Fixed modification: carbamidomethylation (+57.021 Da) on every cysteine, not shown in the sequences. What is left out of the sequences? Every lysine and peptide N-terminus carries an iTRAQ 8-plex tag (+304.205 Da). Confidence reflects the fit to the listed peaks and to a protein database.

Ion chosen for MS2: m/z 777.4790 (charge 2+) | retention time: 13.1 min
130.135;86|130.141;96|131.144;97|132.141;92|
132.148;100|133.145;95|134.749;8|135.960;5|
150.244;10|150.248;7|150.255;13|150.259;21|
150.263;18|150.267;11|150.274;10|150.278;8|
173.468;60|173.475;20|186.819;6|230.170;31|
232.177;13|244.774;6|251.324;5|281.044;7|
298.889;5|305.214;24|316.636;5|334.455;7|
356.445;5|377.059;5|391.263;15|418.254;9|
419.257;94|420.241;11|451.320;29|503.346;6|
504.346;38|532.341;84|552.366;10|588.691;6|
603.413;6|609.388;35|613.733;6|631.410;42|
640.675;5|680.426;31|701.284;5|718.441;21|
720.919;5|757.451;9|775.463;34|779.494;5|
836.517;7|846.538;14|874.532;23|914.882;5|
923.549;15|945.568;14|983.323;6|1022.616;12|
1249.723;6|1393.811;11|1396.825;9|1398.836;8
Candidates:
  NIVSGVAGTK: 0.99
PTMs: only the fixed ones; Monoisotopic mass: 1552.9398 Da; Bonds covered: 9 of 9; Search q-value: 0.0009; Protein: Ceramide-binding protein SVF1 (SVF1, Q05515); Residues: 425-434; Protein's organism: Saccharomyces cerevisiae; Neutral mass: 1552.943 Da; Residues whose order the peaks leave open: none
Peak identities: 305.21 [intact tag]; 391.26 [a1]; 419.26 [b1]; 451.32 [y1]; 504.35 [a2]; 532.34 [b2]; 552.37 [y2]; 603.41 [a3]; 609.39 [y3]; 631.41 [b3]; 680.43 [y4]; 718.44 [b4]; 757.45 [b5-H2O]; 775.46 [b5]; 779.49 [y5]; 836.52 [y6]; 846.54 [a6]; 874.53 [b6]; 923.55 [y7]; 945.57 [b7]; 1022.62 [y8]

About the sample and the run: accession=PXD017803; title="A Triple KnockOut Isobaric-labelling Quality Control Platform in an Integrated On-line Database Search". Source organism: Saccharomyces cerevisiae. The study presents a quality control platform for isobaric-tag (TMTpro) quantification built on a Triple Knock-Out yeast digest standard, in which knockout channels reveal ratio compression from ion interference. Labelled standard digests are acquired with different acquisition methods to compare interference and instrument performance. Proteins were digested with trypsin. The fragmentation method was HCD.